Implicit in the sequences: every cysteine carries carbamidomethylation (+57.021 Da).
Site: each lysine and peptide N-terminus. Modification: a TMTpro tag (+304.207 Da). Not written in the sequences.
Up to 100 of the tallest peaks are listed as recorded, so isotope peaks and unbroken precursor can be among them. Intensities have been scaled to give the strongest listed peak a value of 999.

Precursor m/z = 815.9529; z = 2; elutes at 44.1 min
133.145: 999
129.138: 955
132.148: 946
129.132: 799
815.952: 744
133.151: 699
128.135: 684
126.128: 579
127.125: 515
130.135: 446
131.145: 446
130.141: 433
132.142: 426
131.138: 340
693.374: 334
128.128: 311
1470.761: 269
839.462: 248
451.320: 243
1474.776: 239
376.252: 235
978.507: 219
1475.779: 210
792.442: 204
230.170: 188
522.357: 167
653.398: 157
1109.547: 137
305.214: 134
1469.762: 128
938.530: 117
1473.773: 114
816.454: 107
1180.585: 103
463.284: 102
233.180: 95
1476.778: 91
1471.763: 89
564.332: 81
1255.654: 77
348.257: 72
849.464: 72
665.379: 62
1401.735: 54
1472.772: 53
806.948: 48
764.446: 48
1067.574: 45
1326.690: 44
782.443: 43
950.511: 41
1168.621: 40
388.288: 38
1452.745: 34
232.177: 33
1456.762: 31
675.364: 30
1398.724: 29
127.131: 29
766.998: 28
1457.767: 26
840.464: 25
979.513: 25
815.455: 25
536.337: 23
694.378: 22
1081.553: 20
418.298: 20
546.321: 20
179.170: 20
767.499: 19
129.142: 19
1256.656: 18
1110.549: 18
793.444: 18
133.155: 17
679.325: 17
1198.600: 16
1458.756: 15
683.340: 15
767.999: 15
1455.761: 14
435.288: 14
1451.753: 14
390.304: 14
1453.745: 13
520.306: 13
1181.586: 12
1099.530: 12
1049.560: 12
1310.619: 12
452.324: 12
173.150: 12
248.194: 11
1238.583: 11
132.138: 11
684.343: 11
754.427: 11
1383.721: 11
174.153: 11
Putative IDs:
1) ASTEVGEMAK 99%
Mods: only the fixed ones; Formula: C57[13C]14H121N13[15N]4O23S; Theoretical neutral mass: 1629.8893 Da; Cleavages seen: 9 of 9; From protein: Adenylate kinase 4, mitochondrial (AK4, P27144); Protein positions: 46-55; Protein's organism: Homo sapiens; Measured neutral mass: 1629.891 Da; Residues the ladder does not order: none
Peak annotations: 133.145 reporter ion; 129.138 reporter ion; 132.148 reporter ion; 129.132 reporter ion; 815.952 parent^2+; 133.151 reporter ion; 128.135 reporter ion; 126.128 reporter ion; 127.125 reporter ion; 130.135 reporter ion; 131.145 reporter ion; 130.141 reporter ion; 132.142 reporter ion; 131.138 reporter ion; 693.374 b(4); 128.128 reporter ion; 839.462 y(5); 451.320 y(1); 376.252 b(1); 978.507 b(7); 792.442 b(5); 522.357 y(2); 653.398 y(3); 1109.547 b(8); 305.214 whole tag; 938.530 y(6); 816.454 parent^2+ isotope; 1180.585 b(9); 463.284 b(2); 564.332 b(3); 1255.654 y(9); 348.257 a(1); 849.464 b(6); 665.379 a(4); 806.948 parent-H2O^2+; 764.446 a(5); 1067.574 y(7); 782.443 y(4); 950.511 a(7); 1168.621 y(8); 675.364 b(4)-H2O; 127.131 reporter ion; 840.464 y(5) isotope; 979.513 b(7) isotope; 536.337 a(3); 694.378 b(4) isotope; 1081.553 a(8); 546.321 b(3)-H2O; 129.142 reporter ion; 1256.656 y(9) isotope; 1110.549 b(8) isotope; 793.444 b(5) isotope; 133.155 reporter ion; 435.288 a(2); 1181.586 b(9) isotope; 1049.560 y(7)-H2O; 452.324 y(1) isotope; 132.138 reporter ion

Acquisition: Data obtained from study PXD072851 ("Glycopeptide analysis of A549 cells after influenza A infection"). Recorded for this sample: organism: Homo sapiens; influenza A virus; strain: A549; material: cells; fraction: F14. The digest was prepared with trypsin. MS2 fragmentation method: HCD.